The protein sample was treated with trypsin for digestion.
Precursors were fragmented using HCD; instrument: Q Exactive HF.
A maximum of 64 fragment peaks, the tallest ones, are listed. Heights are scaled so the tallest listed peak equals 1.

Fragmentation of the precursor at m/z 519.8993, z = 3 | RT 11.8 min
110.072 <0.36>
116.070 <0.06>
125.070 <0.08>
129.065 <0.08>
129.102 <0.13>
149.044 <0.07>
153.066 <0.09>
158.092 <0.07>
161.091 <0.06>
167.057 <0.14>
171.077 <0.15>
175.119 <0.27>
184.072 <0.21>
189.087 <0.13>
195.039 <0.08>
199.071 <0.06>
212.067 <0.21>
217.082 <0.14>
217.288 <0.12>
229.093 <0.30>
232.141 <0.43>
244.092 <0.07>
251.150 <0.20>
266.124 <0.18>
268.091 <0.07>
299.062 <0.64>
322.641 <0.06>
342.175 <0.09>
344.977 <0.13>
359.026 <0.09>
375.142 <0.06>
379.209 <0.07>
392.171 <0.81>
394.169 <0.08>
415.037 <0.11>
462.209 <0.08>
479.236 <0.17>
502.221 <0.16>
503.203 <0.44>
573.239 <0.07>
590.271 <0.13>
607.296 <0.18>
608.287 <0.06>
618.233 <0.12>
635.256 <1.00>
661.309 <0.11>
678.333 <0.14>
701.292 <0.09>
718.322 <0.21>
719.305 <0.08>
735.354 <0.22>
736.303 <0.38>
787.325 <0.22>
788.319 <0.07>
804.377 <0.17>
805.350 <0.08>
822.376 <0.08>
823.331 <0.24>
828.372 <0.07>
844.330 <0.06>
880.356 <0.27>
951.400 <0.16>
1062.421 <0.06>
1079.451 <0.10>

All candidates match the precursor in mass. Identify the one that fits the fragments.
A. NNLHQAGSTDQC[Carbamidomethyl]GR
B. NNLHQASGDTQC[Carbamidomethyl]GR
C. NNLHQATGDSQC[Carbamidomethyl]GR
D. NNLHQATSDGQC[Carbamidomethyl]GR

(A)

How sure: very strong
Explained peaks: imm(H) 110.072 | int(AG) 129.065 | y1-NH3 158.092 | int(ST-CO) 161.091 | int(ST-H2O) 171.077 | y1 175.119 | int(ST) 189.087 | int(TD-H2O) 199.071 | b2-NH3 212.067 | int(TD) 217.082 | b2 229.093 | y2 232.141 | int(DQ) 244.092 | int(LH) 251.150 | int(HQ) 266.124 | b3 342.175 | y3-NH3 375.142 | int(LHQ) 379.209 | y3 392.171 | b4-NH3 462.209 | b4 479.236 | y4-H2O 502.221 | y4-NH3 503.203 | b5-NH3 590.271 | b5 607.296 | y5-NH3 618.233 | y5 635.256 | b6-NH3 661.309 | b6 678.333 | b7-NH3 718.322 | b7 735.354 | y6 736.303 | b8-H2O 804.377 | b8-NH3 805.350 | b8 822.376 | y7 823.331 | y8 880.356 | y9 951.400 | y10-NH3 1062.421 | y10 1079.451